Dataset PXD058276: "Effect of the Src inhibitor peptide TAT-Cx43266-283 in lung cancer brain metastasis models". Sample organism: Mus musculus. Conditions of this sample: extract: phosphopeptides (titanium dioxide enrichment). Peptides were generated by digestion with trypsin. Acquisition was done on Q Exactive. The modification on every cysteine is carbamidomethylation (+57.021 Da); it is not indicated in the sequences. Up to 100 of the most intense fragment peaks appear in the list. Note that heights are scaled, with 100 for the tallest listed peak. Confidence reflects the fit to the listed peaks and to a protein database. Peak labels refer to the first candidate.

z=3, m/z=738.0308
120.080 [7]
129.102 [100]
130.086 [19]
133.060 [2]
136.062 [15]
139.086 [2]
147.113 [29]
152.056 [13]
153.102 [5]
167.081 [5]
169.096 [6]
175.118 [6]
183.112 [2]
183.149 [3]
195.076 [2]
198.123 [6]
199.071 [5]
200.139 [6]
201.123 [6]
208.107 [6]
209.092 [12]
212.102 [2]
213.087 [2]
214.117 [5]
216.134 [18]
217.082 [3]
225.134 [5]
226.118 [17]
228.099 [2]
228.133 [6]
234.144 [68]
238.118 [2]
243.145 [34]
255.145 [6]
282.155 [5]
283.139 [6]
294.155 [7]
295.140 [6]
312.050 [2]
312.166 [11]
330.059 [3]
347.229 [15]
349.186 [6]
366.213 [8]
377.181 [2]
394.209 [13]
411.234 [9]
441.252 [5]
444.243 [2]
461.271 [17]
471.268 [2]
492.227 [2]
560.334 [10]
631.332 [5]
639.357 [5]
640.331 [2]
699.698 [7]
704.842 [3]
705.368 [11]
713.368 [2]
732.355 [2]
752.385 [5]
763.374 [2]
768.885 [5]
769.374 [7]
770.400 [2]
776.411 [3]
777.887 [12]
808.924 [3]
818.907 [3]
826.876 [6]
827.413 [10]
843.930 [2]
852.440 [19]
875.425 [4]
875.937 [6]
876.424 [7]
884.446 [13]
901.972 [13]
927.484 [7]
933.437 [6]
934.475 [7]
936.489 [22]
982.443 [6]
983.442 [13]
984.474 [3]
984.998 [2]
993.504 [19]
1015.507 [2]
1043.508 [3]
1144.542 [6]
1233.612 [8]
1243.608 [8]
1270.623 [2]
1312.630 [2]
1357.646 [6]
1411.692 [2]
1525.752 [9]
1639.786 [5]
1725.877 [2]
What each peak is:
* 147.113 = y1
* 234.144 = y2
* 347.229 = y3
* 461.271 = y4
* 560.334 = y5
* 776.411 = y7
* 934.475 = y9
* 1233.612 = y12
* 752.385 = y14 2+
* 808.924 = y15 2+
* 852.440 = y16 2+
* 901.972 = y17 2+
* 243.145 = b2
* 826.876 = b15 2+
* 933.437 = b17 2+
* 129.102 = y1-H2O
* 130.086 = y1-NH3
* 216.134 = y2-H2O
* 444.243 = y4-NH3
* 843.930 = y16-NH3 2+
* 936.489 = y18-H3PO4 2+
* 993.504 = y19-H3PO4 2+
* 225.134 = b2-H2O
* 226.118 = b2-NH3
* 312.166 = b3-H3PO4
* 411.234 = b4-H3PO4
* 441.252 = b8-H3PO4 2+
* 713.368 = b14-H3PO4 2+
* 777.887 = b15-H3PO4 2+
* 884.446 = b17-H3PO4 2+
* 705.368 = precursor-H3PO4 3+
* 732.355 = precursor-NH3 3+
* 169.096 = internal PA
* 183.112 = internal SI-H2O
* 199.071 = internal SE-H2O
* 200.139 = internal IN-CO
* 201.123 = internal SI
* 214.117 = internal VN
* 217.082 = internal SE
* 228.133 = internal IN
* 471.268 = internal SINR
Sequence: KNS[Phospho]VSINRPAMSASEVNISK
Estimated probability: 99%
Other candidates: none
Modifications: phosphorylation on S3 | Error: -0.6 ppm | Backbone bonds with an ion: 13 of 19 | Protein: Triacylglycerol hydrolase DDHD2 (Ddhd2, Q80Y98) | Observed mass: 2211.071 Da | Order not fixed by the main ion series: K1-N2, N7-R8, P9-M11, S12-A13, S14-E15